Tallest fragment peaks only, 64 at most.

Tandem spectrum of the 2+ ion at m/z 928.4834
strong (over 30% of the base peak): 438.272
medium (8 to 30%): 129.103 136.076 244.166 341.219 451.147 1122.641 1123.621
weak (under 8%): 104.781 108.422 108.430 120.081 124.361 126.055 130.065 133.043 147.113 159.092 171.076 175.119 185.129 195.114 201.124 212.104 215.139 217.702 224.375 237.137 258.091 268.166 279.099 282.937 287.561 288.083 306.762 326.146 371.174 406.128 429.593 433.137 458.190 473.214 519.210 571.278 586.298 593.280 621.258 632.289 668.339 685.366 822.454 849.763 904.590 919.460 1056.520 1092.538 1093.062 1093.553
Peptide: YDGDLGIPNNFLVPPPK
Confidence: near certain
PTMs: none
Share of listed intensity explained: 68%
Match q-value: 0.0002
Measured neutral mass: 1854.952 Da
Order not shown by the fragments: Y1-D2, G3-D4, L5-G6, P8-V13
Fragment matches: 438.27 -> y4; 1122.64 -> y10; 136.08 -> imm. Y; 341.22 -> y3; 129.10 -> y1-H2O; 451.15 -> b4; 244.17 -> y2; 279.10 -> b2; 685.37 -> internal PNNFLV; 473.21 -> internal PNNF; 586.30 -> internal PNNFL; 326.15 -> internal PNN; 147.11 -> y1; 212.10 -> internal PN; 621.26 -> b6; 288.08 -> internal DGD; 195.11 -> internal PP; 120.08 -> imm. F; 433.14 -> b4-H2O; 268.17 -> internal GIP

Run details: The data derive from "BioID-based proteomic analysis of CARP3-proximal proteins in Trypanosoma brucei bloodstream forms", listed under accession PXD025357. The sample derives from Trypanosoma brucei. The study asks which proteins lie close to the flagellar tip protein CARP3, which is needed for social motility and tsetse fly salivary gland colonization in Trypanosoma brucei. Sample conditions: material: cells; time: bloodstream form. Protein cleavage by trypsin. The instrument in this experiment was Q Exactive. Fragment peaks have been charge-reduced to 1+ wherever their charge could be determined.